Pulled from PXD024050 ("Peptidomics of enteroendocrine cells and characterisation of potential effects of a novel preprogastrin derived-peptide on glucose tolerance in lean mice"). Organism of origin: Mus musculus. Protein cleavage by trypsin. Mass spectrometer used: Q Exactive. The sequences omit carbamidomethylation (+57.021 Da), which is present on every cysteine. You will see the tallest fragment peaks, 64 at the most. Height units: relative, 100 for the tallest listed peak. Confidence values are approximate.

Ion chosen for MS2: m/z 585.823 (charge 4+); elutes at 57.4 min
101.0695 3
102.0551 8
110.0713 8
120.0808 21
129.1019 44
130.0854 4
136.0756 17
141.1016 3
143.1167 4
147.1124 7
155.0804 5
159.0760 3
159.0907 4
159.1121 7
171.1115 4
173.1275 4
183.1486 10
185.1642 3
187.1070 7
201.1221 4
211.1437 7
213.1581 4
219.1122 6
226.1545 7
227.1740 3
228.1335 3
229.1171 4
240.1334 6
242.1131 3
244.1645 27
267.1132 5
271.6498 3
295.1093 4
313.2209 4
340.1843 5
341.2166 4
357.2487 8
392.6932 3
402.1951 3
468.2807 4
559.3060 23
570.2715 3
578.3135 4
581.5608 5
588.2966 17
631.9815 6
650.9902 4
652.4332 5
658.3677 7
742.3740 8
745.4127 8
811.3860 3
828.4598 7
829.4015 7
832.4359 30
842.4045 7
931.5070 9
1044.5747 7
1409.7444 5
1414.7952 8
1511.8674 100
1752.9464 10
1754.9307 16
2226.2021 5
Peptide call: VSKDASPGSPLEKLVSSVSDLPK - 0.99
Elemental formula: C102H174N26O36; Calculated mass: 2339.2584 Da; Share of listed intensity explained: 72%; Backbone bonds with an ion: 14 of 22; Source protein: Hydroxymethylglutaryl-CoA synthase, mitochondrial (Hmgcs2, P54869); Precursor neutral mass: 2339.263 Da
Annotation: Imm-E (102.0551), y1-H2O (129.1019), y1-NH3 (130.0854), y1 (147.1124), PG internal (155.0804), AS internal (159.0760), a2 (159.1121), PL-CO internal (183.1486), LV-CO internal (185.1642), b2 (187.1070), DL-CO internal (201.1221), PL internal (211.1437), LV internal (213.1581), y2-H2O (226.1545), DL internal (229.1171), SPG internal (242.1131), y2 (244.1645), PLE internal (340.1843), y3 (357.2487), SKDA internal (402.1951), PLEK internal (468.2807), y5 (559.3060), p-NH3++++ (581.5608), b6 (588.2966), y6 (658.3677), b8 (742.3740), y7 (745.4127), b9-H2O (811.3860), y16++ (828.4598), b9 (829.4015), y8 (832.4359), y9 (931.5070), b14 (1409.7444), y13 (1414.7952), y14 (1511.8674), y17 (1752.9464)